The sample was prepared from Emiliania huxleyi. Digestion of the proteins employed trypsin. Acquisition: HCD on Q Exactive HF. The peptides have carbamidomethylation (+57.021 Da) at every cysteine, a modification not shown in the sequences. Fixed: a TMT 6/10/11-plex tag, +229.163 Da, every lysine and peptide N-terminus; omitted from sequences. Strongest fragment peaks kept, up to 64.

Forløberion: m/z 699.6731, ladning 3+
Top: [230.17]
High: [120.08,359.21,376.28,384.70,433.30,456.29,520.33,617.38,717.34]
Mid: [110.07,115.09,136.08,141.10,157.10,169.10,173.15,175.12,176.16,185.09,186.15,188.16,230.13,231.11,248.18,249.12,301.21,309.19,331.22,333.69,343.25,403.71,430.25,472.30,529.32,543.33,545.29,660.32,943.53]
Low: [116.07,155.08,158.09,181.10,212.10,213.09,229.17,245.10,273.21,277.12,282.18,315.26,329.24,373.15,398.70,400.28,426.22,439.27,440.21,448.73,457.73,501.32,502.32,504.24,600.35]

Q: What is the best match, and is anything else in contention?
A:
  EWDGPM(+15.99)QFEDPSGK, 99%

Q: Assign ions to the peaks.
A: 120.08: imm(F); 230.17: tag ion; 309.19: y4++; 331.22: a1; 359.21: b1; 373.15: int PM(+15.99)Q; 376.28: y1; 433.30: y2; 502.32: y3-H2O; 520.33: y3; 545.29: b2; 600.35: y4-NH3; 617.38: y4; 660.32: b3; 717.34: b4

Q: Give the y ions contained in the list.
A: y1, y2, y3 and y4.

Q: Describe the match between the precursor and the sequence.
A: Calculated m/z 699.6715 implies an error of +2.3 ppm.